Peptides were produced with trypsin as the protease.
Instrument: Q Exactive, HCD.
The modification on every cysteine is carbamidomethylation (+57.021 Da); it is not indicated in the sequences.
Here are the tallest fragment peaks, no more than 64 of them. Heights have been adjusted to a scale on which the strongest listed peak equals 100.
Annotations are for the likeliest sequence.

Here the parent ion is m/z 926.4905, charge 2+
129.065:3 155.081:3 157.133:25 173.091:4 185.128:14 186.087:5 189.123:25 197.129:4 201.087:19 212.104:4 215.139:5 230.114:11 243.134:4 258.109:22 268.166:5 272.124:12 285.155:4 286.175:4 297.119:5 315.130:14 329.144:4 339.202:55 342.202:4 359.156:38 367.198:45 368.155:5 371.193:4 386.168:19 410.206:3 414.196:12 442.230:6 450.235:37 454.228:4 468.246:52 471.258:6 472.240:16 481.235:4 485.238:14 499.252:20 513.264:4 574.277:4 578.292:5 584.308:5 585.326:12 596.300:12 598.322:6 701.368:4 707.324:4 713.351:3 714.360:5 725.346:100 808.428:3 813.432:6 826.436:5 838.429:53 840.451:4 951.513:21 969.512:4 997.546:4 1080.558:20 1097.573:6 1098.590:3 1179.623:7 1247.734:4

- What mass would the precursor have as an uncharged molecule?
  The m/z less the proton mass (1.00728), all multiplied by 2, is 1850.966 Da.

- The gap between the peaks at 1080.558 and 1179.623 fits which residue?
  gap=99.065; residue=valine (V); residue mass=99.068

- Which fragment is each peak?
  189.123 → y2 +LG
574.277 → y7
367.198 → b4
468.246 → b5 +T
596.300 → b6 +Q
725.346 → b7 +E
838.429 → b8 +I
951.513 → b9 +L
1080.558 → b10 +E
1179.623 → b11 +V
371.193 → y4-H2O
442.230 → y5-H2O
499.252 → y6-H2O
450.235 → b5-H2O
578.292 → b6-H2O
155.081 → a2
339.202 → a4
129.065 → internal GA
157.133 → internal AI-CO
173.091 → internal AE-CO
185.128 → internal AI
186.087 → internal GGA
197.129 → internal IT-H2O
201.087 → internal AE
212.104 → internal TQ-H2O
215.139 → internal IT
230.114 → internal TQ
243.134 → internal EI
258.109 → internal QE
268.166 → internal AIT-H2O
272.124 → internal AEA
285.155 → internal VGGA
286.175 → internal AIT
315.130 → internal GGAE
329.144 → internal GAEA
342.202 → internal LEV
359.156 → internal TQE
472.240 → internal ITQE

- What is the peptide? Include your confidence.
  [Gln->pyro-Glu]-QAAITQEILEVVGGAEALG
Probability correct: 99%

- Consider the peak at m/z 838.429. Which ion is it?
  The peak at m/z 838.429 belongs to b8, i.e. the first 8 residues (QAAITQEI), charge 1+.

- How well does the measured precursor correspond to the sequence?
  The mass error is +2.1 ppm, as the calculated m/z is 926.4886.